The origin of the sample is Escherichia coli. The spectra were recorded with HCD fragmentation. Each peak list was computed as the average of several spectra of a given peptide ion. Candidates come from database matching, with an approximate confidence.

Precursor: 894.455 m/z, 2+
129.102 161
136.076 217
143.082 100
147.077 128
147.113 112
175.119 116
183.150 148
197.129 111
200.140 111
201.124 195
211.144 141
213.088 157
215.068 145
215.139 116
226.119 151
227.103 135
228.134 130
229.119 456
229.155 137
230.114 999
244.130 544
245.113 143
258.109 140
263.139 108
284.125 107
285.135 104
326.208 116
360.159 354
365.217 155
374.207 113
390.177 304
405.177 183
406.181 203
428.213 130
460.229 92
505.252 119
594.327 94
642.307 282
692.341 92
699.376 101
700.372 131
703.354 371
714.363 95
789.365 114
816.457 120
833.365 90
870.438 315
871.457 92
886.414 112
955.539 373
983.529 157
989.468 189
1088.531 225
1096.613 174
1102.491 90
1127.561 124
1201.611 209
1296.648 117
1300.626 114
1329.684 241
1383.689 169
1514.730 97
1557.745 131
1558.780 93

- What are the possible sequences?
  1) VEMVQIVRPEDSMAAL: 99%

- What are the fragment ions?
  201.124 → a2
229.119 → b2
360.159 → b3
692.341 → b12^2+
700.372 → b6
833.365 → y8
955.539 → b8
989.468 → y9
1088.531 → y10
1201.611 → y11
1296.648 → b11
1329.684 → y12
1383.689 → b12
1514.730 → b13

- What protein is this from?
  Serine--tRNA ligase (serS, P0A8L1), residues 290 to 305.

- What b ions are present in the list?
  b2, b3, b6, b8, b11, b12 and b13.

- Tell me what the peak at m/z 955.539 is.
  The peak at m/z 955.539 is the ion b8, which here means the first 8 residues (VEMVQIVR), charge 1+.